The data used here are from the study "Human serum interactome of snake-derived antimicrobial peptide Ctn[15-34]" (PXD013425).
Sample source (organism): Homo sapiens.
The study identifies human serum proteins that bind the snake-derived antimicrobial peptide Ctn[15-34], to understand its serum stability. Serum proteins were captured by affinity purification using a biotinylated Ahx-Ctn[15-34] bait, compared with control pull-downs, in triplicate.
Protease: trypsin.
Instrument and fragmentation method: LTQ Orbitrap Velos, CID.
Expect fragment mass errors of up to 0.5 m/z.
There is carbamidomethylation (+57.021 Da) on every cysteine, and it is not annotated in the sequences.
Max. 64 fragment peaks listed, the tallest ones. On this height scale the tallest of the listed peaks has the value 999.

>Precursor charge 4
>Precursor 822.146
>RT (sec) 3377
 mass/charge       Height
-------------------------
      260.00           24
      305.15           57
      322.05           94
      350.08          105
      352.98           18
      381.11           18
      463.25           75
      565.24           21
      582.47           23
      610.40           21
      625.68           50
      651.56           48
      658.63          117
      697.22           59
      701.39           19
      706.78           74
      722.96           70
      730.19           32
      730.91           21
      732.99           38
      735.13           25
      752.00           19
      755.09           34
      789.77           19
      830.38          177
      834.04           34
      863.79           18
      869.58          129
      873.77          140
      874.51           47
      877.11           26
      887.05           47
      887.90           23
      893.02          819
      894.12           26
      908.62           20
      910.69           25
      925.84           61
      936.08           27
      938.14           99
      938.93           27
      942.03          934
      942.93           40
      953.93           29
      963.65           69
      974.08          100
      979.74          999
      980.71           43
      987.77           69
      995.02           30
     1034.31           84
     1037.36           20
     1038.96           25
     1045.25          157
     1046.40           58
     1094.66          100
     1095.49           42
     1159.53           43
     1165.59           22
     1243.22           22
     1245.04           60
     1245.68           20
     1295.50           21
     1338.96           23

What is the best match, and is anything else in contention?
WYLFGMGNEVDVHAAFFHGQALTNKNYR
ID confidence: 99%

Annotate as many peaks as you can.
834.04 [y14++] | 869.58 [y15++] | 938.14 [y16++] | 987.77 [y17++] | 658.63 [y17+++] | 1045.25 [y18++] | 1094.66 [y19++] | 830.38 [y22+++] | 873.77 [y23+++] | 893.02 [y24+++] | 942.03 [y25+++] | 1034.31 [y27+++] | 350.08 [b2+] | 463.25 [b3+] | 610.40 [b4+] | 1295.50 [b11-NH3+] | 322.05 [a2+] | 979.74 [y8+ or y26+++]